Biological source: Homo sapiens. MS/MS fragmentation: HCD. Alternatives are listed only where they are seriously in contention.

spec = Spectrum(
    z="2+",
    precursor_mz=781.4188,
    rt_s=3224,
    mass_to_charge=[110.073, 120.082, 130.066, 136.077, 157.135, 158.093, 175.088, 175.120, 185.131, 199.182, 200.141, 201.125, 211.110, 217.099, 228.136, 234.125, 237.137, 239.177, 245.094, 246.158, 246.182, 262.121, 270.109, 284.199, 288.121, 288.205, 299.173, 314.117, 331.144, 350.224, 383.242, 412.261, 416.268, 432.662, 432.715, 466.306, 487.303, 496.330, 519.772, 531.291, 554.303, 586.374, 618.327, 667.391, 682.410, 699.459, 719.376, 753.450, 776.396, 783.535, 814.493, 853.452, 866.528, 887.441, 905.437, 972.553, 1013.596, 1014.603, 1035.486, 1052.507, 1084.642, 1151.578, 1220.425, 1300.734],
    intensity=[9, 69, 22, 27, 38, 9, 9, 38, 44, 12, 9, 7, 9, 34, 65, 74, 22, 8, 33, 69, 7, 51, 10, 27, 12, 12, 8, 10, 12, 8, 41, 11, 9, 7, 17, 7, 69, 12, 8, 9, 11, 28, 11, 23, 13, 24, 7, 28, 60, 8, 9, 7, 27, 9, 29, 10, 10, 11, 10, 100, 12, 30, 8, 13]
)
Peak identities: 246.182 = y(2) +VK; 383.242 = y(3) +H; 496.330 = y(4) +I; 682.410 = y(5) +W; 753.450 = y(6) +A; 866.528 = y(7) +I; 1013.596 = y(8) +F; 1084.642 = y(9) +A; 1300.734 = y(11) +SE; 262.121 = b(2) +NF; 245.094 = b(2)-NH3; 331.144 = b(3)-H2O; 234.125 = a(2); 270.109 = internal SEA-H2O; 288.121 = internal SEA; 350.224 = internal IHV; 110.073 = imm. H; 120.082 = imm. F; 1014.603 = y(8) M+1
Rank 1: NFSEAFIAWIHVK
Confidence: 99%
Modifications: none | Matched intensity: 31% | Cleavages seen: 9 of 12 | Protein's organism: Homo sapiens | Measured neutral mass: 1560.823 Da | Residues whose order the peaks leave open: N1-F2, S3-E4, V12-K13